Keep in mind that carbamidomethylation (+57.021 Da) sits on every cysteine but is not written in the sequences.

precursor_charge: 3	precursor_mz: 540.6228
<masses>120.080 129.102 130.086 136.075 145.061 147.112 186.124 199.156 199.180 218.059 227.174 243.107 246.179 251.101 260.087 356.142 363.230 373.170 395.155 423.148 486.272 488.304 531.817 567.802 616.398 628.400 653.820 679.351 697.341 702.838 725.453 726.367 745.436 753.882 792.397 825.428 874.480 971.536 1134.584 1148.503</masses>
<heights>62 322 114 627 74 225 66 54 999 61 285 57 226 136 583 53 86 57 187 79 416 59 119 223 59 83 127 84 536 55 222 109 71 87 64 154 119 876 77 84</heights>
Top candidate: LLSGDYPEEKLEVK
Confidence in the match: secure, 99%
Mods: none; Calculated mass: 1618.8454 Da; Mass error: +0.7 ppm; Intensity explained: 79%; Bond coverage: 11 of 13; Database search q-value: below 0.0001; Protein match: U6 snRNA-specific terminal uridylyltransferase (usip-1, Q23652); Residues: 323-336; Residues whose order the peaks leave open: G4-D5, L11-E12
Peak assignments: y1-H2O+ = 129.102, y1-NH3+ = 130.086, immonium Y = 136.075, int SG = 145.061, y1+ = 147.112, a2+ = 199.180, b2+ = 227.174, y2+ = 246.179, int SGD = 260.087, int PEE = 356.142, int LSGD = 373.170, int SGDY = 423.148, y8++ = 486.272, y4+ = 488.304, y9++ = 567.802, y5+ = 616.398, y11++ = 653.820, y12++ = 697.341, y6+ = 745.436, y13++ = 753.882, y7+ = 874.480, y8+ = 971.536, y9+ = 1134.584

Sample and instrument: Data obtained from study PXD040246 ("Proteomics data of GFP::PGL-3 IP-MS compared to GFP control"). The specimen is from Caenorhabditis elegans. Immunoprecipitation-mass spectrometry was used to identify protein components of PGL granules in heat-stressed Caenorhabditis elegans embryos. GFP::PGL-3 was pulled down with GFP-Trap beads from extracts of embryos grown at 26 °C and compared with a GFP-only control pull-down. Sample conditions: material: embryos; treatment: heat stress (26 °C); extract: GFP-Trap immunoprecipitation. Enzyme: trypsin. Fragmentation by HCD; spectra measured on Orbitrap Exploris 480.